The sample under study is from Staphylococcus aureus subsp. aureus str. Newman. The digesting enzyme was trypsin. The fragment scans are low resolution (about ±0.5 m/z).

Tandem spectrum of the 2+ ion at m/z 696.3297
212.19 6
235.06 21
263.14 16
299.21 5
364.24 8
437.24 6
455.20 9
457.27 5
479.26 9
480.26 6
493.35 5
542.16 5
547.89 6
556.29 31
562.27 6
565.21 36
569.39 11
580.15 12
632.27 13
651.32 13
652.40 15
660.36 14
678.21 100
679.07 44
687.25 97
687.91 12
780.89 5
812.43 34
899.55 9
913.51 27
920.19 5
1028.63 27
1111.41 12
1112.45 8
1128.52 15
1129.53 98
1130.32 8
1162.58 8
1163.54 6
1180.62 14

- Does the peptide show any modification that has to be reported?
  Yes (a heavy SILAC label on K13).

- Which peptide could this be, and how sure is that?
  YVTDTNENSGVGK(+8.01)
P(correct): 99%
Other contenders: none found

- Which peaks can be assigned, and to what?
  y2 212.19
a2 235.06
b2 263.14
b3 364.24
y5-H2O 437.24
y5 455.20
y9²⁺ 457.27
b4 479.26
y11-H2O²⁺ 556.29
b5-H2O 562.27
y11²⁺ 565.21
y6 569.39
b5 580.15
p-H2O²⁺ 687.25
y8 812.43
y9 913.51
y10 1028.63
y11 1129.53
b11-H2O 1162.58
b11 1180.62

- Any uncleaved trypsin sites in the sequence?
  No missed cleavages.

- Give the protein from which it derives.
  Hydrolase, haloacid dehalogenase-like protein (NWMN_0521, A0A0H3KEM4), residues 266 to 278.